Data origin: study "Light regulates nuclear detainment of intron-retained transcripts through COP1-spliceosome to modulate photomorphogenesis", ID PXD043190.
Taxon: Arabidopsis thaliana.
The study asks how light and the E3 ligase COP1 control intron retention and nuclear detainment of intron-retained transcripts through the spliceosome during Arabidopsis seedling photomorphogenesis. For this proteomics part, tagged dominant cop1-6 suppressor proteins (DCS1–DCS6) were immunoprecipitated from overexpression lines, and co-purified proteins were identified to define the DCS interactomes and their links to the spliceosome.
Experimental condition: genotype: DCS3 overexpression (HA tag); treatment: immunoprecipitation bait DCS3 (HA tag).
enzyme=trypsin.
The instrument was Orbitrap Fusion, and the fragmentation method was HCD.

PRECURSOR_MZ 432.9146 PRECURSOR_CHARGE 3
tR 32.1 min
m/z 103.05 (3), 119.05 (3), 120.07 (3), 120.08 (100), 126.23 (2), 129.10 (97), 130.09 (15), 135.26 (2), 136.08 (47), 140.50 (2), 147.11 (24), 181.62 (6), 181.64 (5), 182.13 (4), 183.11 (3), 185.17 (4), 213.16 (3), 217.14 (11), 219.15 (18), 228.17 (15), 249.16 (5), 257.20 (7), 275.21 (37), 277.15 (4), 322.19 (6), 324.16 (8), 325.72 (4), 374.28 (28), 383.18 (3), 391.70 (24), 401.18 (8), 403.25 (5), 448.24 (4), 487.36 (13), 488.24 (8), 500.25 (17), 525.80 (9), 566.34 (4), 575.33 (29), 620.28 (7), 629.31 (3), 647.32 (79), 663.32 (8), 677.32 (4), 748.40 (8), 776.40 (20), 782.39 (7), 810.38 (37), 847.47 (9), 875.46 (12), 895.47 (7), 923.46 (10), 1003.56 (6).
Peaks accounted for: 120.08 (F immonium) | 129.10 (y1-H2O) | 130.09 (y1-NH3) | 136.08 (Y immonium) | 147.11 (y1) | 185.17 (int LV-CO) | 213.16 (int LV) | 219.15 (a2) | 228.17 (int VK) | 249.16 (int YL-CO) | 257.20 (y2-H2O) | 275.21 (y2) | 277.15 (int YL) | 324.16 (b5++) | 325.72 (y5++) | 374.28 (y3) | 401.18 (int RED) | 403.25 (b3) | 487.36 (y4) | 500.25 (int VRED) | 525.80 (y8++) | 575.33 (y9++) | 629.31 (b5-H2O) | 647.32 (b5) | 782.39 (a6) | 810.38 (b6) | 895.47 (a7) | 923.46 (b7)
Likeliest peptide: FVREDYLVKK, firm, 99%
PTMs: none | Formula: C61H97N15O16 | Precursor error: -1.4 ppm | Share of listed intensity explained: 79% | Bond coverage: 8 of 9 | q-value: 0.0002 | Order not fixed by the main ion series: E4-D5